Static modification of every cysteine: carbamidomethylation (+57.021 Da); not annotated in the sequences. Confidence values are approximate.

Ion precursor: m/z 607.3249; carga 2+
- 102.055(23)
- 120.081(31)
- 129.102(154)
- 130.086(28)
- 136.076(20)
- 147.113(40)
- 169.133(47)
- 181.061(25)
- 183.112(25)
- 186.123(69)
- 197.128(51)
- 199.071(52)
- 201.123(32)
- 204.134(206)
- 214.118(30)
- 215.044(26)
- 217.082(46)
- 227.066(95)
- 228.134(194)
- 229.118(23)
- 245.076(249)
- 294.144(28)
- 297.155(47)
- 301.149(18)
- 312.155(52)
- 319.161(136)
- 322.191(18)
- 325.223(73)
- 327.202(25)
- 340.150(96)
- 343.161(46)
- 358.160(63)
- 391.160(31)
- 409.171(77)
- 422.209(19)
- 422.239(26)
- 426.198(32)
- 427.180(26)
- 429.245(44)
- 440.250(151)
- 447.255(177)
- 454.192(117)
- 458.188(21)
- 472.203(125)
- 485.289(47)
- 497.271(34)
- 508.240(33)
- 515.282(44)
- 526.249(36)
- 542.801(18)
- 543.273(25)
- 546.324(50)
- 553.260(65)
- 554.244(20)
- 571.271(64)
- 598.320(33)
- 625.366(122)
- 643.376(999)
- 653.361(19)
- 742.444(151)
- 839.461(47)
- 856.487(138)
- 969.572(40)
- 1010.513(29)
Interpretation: EDLNVPVKDGK (confidence 99%)
Mods: none
Chemical formula: C52H88N14O19
Calculated monoisotopic mass: 1212.6350 Da
Backbone bonds with an ion: 10 of 10
Stretches of unproven order: none
Marked peaks:
102.055  a1
129.102  y1-H2O
130.086  y1-NH3
147.113  y1
169.133  internal-VP-CO
186.123  y2-H2O
197.128  internal-VP
201.123  internal-DL-CO
204.134  y2
214.118  internal-NV
217.082  a2
227.066  b2-H2O
228.134  internal-LN
229.118  internal-DL
245.076  b2
301.149  y3-H2O
319.161  y3
322.191  y6(2+)
325.223  internal-PVK
327.202  internal-LNV
340.150  b3-H2O
343.161  internal-DLN
358.160  b3
429.245  y4-H2O
440.250  internal-PVKD
447.255  y4
454.192  b4-H2O
472.203  b4
485.289  y9(2+)
497.271  internal-PVKDG
542.801  y10(2+)
543.273  a5
546.324  y5
553.260  b5-H2O
554.244  b5-NH3
571.271  b5
598.320  prec-H2O(2+)
625.366  y6-H2O
643.376  y6
742.444  y7
839.461  y8-NH3
856.487  y8
969.572  y9
1010.513  b9

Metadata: Conditions of this sample: organism: microbial mat metagenome (Epsilon- and Gammaproteobacteria); material: filamentous microbial biofilm; setting: shallow-water marine gas vent, about 3 m depth; extract: total protein, Laemmli buffer and urea, in-gel trypsin digest; method: label-free nanoLC-MS/MS, C18, Q Exactive HF, data-dependent acquisition. Enzymatic digestion was performed using trypsin.